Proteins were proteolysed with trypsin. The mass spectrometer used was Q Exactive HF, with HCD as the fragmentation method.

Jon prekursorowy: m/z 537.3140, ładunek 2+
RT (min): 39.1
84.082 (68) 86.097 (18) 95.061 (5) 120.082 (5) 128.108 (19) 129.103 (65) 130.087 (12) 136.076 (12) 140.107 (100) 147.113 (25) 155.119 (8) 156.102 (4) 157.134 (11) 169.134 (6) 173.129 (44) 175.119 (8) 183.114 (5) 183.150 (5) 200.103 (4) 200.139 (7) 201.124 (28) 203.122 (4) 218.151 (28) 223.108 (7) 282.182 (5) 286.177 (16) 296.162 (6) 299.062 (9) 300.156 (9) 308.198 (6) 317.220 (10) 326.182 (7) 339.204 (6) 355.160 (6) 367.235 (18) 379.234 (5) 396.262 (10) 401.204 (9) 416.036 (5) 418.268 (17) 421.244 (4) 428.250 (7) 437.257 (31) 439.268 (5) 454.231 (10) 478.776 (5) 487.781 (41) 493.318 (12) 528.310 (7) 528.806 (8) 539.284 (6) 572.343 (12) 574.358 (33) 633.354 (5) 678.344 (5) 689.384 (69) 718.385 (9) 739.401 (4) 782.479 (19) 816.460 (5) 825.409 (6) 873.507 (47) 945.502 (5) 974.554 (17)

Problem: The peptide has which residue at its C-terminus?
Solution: Lysine, K.

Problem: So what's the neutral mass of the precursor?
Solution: (m/z − 1.00728) × 2 = 1072.613 Da.

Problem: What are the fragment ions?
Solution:
y1 +K: 147.113
y2 +A: 218.151
y3 +V: 317.220
y4 +T: 418.268
y6 +GV: 574.358
y7 +D: 689.384
y8 +K(prop): 873.507
y8^2: 437.257
y9 +T: 974.554
y9^2: 487.781
b2 +VT: 201.124
y1-H2O: 129.103
y1-NH3: 130.087
y2-H2O: 200.139
y8-H2O^2: 428.250
y9-H2O^2: 478.776
b2-H2O: 183.114
b3-H2O: 367.235
b5-H2O: 539.284
b7-H2O: 739.401
a2: 173.129
precursor-H2O^2: 528.310
precursor-NH3^2: 528.806
int. TK(prop): 286.177
int. K(prop)D: 300.156
int. TK(prop)D: 401.204
imm K-NH3: 84.082

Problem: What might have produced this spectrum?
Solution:
* VTK(prop)DGVTVAK: strong, 90%

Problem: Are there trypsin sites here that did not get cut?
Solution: Count: 0.

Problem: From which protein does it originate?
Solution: 60 kDa heat shock protein, mitochondrial (HSPD1, P10809), residues 73 to 82.

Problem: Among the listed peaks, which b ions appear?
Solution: b2.